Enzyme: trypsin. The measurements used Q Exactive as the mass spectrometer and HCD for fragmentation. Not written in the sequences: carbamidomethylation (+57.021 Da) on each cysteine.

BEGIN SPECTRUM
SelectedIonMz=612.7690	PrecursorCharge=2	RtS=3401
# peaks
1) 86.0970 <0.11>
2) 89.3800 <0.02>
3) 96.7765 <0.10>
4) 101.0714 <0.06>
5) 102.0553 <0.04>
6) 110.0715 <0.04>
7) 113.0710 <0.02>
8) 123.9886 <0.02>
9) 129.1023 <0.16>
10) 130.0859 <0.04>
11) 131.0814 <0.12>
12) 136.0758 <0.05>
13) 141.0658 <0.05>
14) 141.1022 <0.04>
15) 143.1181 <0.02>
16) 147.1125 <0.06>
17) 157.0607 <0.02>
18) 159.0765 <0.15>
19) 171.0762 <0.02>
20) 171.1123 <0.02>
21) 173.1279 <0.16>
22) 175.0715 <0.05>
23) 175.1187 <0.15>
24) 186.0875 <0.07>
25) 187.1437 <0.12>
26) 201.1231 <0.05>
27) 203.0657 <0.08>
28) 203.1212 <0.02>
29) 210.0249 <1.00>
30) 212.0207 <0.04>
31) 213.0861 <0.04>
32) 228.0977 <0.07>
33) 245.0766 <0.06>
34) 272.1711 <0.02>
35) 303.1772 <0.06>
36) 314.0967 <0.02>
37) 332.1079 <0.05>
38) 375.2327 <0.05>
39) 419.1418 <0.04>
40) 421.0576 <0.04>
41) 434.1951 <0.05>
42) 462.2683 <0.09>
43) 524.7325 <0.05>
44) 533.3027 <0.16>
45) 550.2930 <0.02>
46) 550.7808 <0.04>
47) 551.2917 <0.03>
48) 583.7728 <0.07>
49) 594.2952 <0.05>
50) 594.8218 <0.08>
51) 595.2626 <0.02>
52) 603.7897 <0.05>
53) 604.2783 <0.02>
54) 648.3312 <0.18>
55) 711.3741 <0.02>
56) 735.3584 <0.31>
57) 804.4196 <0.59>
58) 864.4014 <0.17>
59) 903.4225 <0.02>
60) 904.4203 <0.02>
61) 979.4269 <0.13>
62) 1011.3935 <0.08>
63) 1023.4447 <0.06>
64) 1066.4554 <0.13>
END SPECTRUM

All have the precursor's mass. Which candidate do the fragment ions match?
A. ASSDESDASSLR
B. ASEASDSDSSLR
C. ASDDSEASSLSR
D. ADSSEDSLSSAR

A. How many b and y ions match? 10 for A, 5 for B, 5 for C and 4 for D.

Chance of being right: 99%
Ion assignments:
y7: 735.3584
y6: 648.3312
y8: 864.4014
y5: 533.3027
b2: 159.0765
y1: 175.1187
y9: 979.4269
y10: 1066.4554
a2: 131.0814
immonium L/I: 86.0970
y4: 462.2683
b3-H2O: 228.0977
y10-H2O++: 524.7325
b2-H2O: 141.0658
SDE internal: 332.1079
y3: 375.2327
immonium E: 102.0553
SSDE internal: 419.1418
SDE-H2O internal: 314.0967